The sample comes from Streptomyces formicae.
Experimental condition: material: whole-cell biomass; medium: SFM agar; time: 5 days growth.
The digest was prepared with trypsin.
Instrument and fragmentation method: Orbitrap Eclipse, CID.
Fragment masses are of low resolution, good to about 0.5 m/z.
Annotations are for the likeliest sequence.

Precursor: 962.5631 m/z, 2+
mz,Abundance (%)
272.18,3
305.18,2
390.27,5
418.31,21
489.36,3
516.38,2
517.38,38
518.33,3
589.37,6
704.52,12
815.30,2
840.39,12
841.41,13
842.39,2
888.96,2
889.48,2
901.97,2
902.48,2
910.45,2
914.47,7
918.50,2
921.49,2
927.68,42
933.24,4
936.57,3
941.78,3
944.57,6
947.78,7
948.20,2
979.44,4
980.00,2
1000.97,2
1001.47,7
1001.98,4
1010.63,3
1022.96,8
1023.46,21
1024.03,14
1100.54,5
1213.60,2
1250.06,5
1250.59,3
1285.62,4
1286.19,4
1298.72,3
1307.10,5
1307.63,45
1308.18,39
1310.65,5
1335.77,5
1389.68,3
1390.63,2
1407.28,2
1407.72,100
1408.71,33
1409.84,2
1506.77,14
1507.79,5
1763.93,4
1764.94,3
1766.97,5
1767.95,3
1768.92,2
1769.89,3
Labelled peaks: y12 at 1407.72; b2 at 517.38; y12 M+1 at 1408.71; b1 at 418.31; y13 at 1506.77; y12++ or y6 at 704.52; y8 at 914.47; y5 at 589.37; y13 M+1 at 1507.79; y11 at 1310.65; y9 at 1100.54; b9 at 1335.77; a1 at 390.27; b6 at 1010.63; a2 at 489.36; b2 M+1 at 518.33; y12-H2O at 1389.68; y10 at 1213.60
Shortlist:
#1 [+304.2071]-LVPPLWPLDEATLR | firm
Molecular formula: C85[13C]7H147N19[15N]2O23
Precursor error: -2.0 ppm
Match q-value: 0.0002
Protein: alanine--tRNA ligase (KY5_1414, A0A291Q499)
Protein's organism: Streptomyces formicae